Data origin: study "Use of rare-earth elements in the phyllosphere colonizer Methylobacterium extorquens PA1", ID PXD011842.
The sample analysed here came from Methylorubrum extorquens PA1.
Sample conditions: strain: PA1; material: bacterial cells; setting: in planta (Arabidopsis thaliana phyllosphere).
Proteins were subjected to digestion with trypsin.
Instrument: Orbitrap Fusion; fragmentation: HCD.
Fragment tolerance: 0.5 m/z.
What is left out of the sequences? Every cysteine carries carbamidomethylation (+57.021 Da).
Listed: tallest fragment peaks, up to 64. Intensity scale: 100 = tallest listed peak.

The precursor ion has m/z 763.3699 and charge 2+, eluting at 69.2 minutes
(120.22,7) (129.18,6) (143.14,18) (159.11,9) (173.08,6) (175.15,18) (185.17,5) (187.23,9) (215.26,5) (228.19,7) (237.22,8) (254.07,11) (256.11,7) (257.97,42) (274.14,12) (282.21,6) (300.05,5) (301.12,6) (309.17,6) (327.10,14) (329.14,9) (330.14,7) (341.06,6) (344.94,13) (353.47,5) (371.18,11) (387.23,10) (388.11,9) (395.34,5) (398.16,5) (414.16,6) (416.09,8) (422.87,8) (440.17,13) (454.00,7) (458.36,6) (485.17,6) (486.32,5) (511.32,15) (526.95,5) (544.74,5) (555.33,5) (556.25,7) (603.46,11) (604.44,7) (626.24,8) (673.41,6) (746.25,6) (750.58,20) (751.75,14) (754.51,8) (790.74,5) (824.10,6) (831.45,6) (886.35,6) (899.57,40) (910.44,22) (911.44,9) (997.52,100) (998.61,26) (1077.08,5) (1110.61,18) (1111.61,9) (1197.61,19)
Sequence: AADASLSCFSEIVR
How sure: very strong, 99%
Modified residues: only the fixed ones | Molecular formula: C64H104N18O23S | Intensity explained: 55% | Backbone bonds with an ion: 11 of 13 | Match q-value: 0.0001 | Observed mass: 1524.725 Da
Ion assignments:
- 120.22: imm F
- 143.14: b2
- 175.15: y1
- 256.11: y2-H2O
- 257.97: b3
- 274.14: y2
- 301.12: a4
- 329.14: b4
- 387.23: y3
- 398.16: b5-H2O
- 416.09: b5
- 511.32: b6-H2O
- 603.46: y5
- 750.58: y6
- 754.51: p-H2O^2
- 910.44: y7
- 911.44: y7 13C
- 997.52: y8
- 998.61: y8 13C
- 1110.61: y9
- 1111.61: y9 13C
- 1197.61: y10